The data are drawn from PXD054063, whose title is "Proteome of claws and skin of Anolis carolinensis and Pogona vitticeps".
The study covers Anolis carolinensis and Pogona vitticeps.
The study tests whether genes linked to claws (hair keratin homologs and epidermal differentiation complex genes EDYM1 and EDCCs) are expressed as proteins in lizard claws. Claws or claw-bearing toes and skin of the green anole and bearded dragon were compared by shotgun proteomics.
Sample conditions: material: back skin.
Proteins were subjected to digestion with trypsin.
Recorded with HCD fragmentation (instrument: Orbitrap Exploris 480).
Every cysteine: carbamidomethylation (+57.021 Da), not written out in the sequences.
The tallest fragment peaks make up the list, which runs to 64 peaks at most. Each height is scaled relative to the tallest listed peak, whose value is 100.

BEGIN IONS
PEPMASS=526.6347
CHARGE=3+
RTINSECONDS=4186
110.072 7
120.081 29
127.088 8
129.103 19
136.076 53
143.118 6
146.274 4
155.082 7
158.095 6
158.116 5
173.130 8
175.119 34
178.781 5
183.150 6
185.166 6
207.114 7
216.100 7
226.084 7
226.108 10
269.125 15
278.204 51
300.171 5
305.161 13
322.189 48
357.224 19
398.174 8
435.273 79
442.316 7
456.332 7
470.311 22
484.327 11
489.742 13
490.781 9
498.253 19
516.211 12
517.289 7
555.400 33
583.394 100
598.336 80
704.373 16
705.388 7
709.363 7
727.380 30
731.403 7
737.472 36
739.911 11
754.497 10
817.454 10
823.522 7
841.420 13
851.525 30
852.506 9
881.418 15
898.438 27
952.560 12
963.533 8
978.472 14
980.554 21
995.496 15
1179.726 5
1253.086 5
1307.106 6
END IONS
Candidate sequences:
  VTRLLPGNEYIFR, probability 0.99
Elemental formula: C73H116N20O19 | Theoretical neutral mass: 1576.8726 Da
Ion assignments: 120.081 is Imm-F | 127.088 is int. PG-CO | 136.076 is Imm-Y | 155.082 is int. PG | 158.095 is y1-NH3 | 173.130 is a2 | 175.119 is y1 | 269.125 is int. PGN | 305.161 is y2-NH3 | 322.189 is y2 | 357.224 is b3 | 435.273 is y3 | 442.316 is a4 | 470.311 is b4 | 484.327 is int. TRLL | 489.742 is y8-NH3²⁺ | 490.781 is b9²⁺ | 498.253 is y8²⁺ | 555.400 is a5 | 583.394 is b5 | 598.336 is y4 | 709.363 is y5-H2O | 727.380 is y5 | 731.403 is y12-NH3²⁺ | 737.472 is b7 | 739.911 is y12²⁺ | 841.420 is y6 | 881.418 is y7-NH3 | 898.438 is y7 | 952.560 is a9 | 963.533 is b9-NH3 | 978.472 is y8-NH3 | 980.554 is b9 | 995.496 is y8